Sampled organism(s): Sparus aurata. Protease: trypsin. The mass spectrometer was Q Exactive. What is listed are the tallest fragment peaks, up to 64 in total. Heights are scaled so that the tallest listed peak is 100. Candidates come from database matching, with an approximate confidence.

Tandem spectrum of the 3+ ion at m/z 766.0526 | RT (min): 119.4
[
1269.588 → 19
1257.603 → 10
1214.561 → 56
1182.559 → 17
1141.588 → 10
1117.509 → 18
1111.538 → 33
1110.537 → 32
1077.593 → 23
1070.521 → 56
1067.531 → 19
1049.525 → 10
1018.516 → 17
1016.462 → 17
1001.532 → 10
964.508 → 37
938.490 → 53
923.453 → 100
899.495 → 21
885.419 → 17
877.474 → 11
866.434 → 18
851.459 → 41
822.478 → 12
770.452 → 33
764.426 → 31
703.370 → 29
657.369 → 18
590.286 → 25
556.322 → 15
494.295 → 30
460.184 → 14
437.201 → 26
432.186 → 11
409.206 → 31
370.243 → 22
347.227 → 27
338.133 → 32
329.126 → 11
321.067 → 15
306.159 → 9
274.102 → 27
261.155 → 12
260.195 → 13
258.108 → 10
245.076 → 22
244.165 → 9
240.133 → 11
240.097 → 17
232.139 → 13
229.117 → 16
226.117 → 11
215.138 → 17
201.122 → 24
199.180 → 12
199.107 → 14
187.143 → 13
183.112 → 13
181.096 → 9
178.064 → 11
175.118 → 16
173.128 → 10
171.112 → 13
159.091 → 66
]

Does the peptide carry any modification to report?
None.

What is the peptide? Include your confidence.
- KQIWTLEQSDESSGNVFSLK	high

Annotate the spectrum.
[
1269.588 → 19 y12
1257.603 → 10 unassigned
1214.561 → 56 unassigned
1182.559 → 17 y11
1141.588 → 10 unassigned
1117.509 → 18 unassigned
1111.538 → 33 unassigned
1110.537 → 32 unassigned
1077.593 → 23 unassigned
1070.521 → 56 unassigned
1067.531 → 19 y10
1049.525 → 10 y10-18
1018.516 → 17 unassigned
1016.462 → 17 unassigned
1001.532 → 10 unassigned
964.508 → 37 unassigned
938.490 → 53 y9
923.453 → 100 unassigned
899.495 → 21 b7
885.419 → 17 unassigned
877.474 → 11 unassigned
866.434 → 18 unassigned
851.459 → 41 y8
822.478 → 12 unassigned
770.452 → 33 b6
764.426 → 31 y7
703.370 → 29 unassigned
657.369 → 18 b5
590.286 → 25 unassigned
556.322 → 15 b4
494.295 → 30 y4
460.184 → 14 unassigned
437.201 → 26 unassigned
432.186 → 11 unassigned
409.206 → 31 unassigned
370.243 → 22 b3
347.227 → 27 y3
338.133 → 32 unassigned
329.126 → 11 unassigned
321.067 → 15 unassigned
306.159 → 9 unassigned
274.102 → 27 unassigned
261.155 → 12 unassigned
260.195 → 13 y2
258.108 → 10 unassigned
245.076 → 22 unassigned
244.165 → 9 unassigned
240.133 → 11 b2-17
240.097 → 17 unassigned
232.139 → 13 unassigned
229.117 → 16 unassigned
226.117 → 11 unassigned
215.138 → 17 unassigned
201.122 → 24 unassigned
199.180 → 12 unassigned
199.107 → 14 unassigned
187.143 → 13 unassigned
183.112 → 13 unassigned
181.096 → 9 unassigned
178.064 → 11 unassigned
175.118 → 16 unassigned
173.128 → 10 unassigned
171.112 → 13 unassigned
159.091 → 66 immonium W
]
Probably mixed in: SGEWFGYLTQEGR, 2+, precursor 765.35. Ions: y1 175.118, y2 232.139, b3 274.102, b4 460.184, y5 590.286, y6 703.370, y7 866.434, y8 923.453, y9 1070.521